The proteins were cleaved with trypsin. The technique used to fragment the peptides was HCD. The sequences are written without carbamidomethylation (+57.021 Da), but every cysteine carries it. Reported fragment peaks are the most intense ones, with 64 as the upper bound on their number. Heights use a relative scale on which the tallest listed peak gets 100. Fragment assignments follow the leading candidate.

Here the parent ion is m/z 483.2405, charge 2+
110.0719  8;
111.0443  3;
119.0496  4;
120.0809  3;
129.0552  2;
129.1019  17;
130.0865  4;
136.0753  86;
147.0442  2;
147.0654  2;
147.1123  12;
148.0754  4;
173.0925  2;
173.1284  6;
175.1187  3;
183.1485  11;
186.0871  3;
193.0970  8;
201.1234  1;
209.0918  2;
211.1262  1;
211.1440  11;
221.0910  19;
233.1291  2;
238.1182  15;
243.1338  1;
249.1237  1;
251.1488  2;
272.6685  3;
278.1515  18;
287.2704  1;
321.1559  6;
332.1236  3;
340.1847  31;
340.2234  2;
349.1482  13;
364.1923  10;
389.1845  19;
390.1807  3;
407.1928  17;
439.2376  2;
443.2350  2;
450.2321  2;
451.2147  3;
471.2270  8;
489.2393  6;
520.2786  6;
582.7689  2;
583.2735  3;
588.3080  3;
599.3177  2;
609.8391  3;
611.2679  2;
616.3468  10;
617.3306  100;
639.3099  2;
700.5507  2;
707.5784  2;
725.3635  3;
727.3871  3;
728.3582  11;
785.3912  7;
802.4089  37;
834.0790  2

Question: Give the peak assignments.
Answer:
ion	m/z
y1	147.11
y2	278.15
y3	407.19
y4	520.28
y5	617.33
y7	802.41
b2	221.09
b3	349.15
y1-18	129.10
y1-17	130.09
y3-18	389.18
y6-17	728.36
b3-17	332.12
a2	193.10
a3	321.16
internal PI-28	183.15
internal GQ	186.09
internal PI	211.14
internal IQ(+0.98)	243.13
internal PIQ(+0.98)	340.18
internal PIQ(+0.98)M	471.23
Y immonium	136.08

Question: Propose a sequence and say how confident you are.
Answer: YGQPIQ(+0.98)MK - 99%